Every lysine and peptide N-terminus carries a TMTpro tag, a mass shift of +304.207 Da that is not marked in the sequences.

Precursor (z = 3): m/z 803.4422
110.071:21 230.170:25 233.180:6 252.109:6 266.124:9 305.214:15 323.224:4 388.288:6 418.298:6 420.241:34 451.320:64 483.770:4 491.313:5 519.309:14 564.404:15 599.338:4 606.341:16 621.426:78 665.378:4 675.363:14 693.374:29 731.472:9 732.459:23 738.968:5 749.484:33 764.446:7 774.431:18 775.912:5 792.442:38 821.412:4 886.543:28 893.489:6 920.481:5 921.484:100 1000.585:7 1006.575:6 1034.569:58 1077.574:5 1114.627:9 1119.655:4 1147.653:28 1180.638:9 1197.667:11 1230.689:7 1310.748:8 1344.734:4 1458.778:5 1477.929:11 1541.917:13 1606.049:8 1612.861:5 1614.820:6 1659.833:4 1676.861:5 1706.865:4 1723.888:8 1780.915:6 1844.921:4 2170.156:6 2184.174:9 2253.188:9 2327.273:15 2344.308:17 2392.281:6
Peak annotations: H immonium = 110.071 | int(NH) = 252.109 | int(HQ) = 266.124 | tag ion = 305.214 | b1 = 420.241 | y1 = 451.320 | a2 = 491.313 | b2 = 519.309 | y2 = 564.404 | b3 = 606.341 | y3 = 621.426 | a4 = 665.378 | b4-H2O = 675.363 | b4 = 693.374 | y4-H2O = 731.472 | y4-NH3 = 732.459 | y4 = 749.484 | a5 = 764.446 | b5-H2O = 774.431 | b5 = 792.442 | b12-H2O²⁺ = 821.412 | y5 = 886.543 | a6 = 893.489 | b6 = 921.484 | y6 = 1000.585 | a7 = 1006.575 | b7 = 1034.569 | y7 = 1114.627 | a8 = 1119.655 | b8 = 1147.653 | y8-CH4SO = 1197.667 | b9-CH4SO = 1230.689 | y9-CH4SO = 1310.748 | b10-CH4SO = 1344.734 | b11-CH4SO = 1458.778 | b12 = 1659.833 | b13-CH4SO = 1723.888 | b14-CH4SO = 1780.915 | b14 = 1844.921
ID: DVSSVELLM[Oxidation]NNHQGIK (prob. 99%)
Modified residues: oxidation on M9 | Elemental formula: C91[13C]14H176N24[15N]4O33S | Share of listed intensity explained: 79% | Bond coverage: 15 of 15 | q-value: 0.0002 | Source protein: Spectrin beta chain, non-erythrocytic 1 (Sptbn1, Q62261)

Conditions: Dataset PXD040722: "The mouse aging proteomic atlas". The material is from Mus musculus. Conditions of this sample: strain: C57BL/6J; genotype: wild type; mixed in run: ages 6, 15, 24 and 30 months. Proteins were cut into peptides with trypsin. The measurements were made on Orbitrap Fusion Lumos.